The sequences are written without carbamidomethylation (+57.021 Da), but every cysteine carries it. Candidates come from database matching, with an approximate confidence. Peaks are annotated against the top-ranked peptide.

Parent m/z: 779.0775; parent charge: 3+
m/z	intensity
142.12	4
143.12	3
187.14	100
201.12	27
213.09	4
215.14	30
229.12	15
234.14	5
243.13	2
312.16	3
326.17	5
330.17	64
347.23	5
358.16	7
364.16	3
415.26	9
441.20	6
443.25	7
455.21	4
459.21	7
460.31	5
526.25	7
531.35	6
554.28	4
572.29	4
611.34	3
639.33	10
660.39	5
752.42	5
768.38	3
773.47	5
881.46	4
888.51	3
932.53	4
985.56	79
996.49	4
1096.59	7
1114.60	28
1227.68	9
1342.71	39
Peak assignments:
364.16 → y3
932.53 → y9
201.12 → b2
Sequences that fit:
1. VTPGSTCAVFGLGGVGLSVVIGCK: 0.60
Apparently also in the isolation window: TIDIEPDIEALLSK [z=2] - b2 215.14, y2 234.14, b3 330.17, y3 347.23, b4 443.25, y4 460.31, y5 531.35, b5 572.29, y6 660.39, y8 888.51, y9 985.56, y10 1114.60, y11 1227.68, y12 1342.71

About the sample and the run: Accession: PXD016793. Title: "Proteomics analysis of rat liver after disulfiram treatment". The sample comes from Rattus norvegicus. The study asks how long-term dietary disulfiram changes the liver proteome in relation to its anti-obesity effects. Male Sprague-Dawley rats were fed standard diet alone or supplemented with a low or high dose of disulfiram for 12 weeks (8 per group). Livers were analysed by label-free proteomics. The sample: strain: Sprague-Dawley; material: liver; treatment: none (standard diet alone); dose: 0 mg/kg body weight; medium: standard diet; time: 12 weeks. Digested with trypsin. Data were collected with HCD fragmentation on Q Exactive.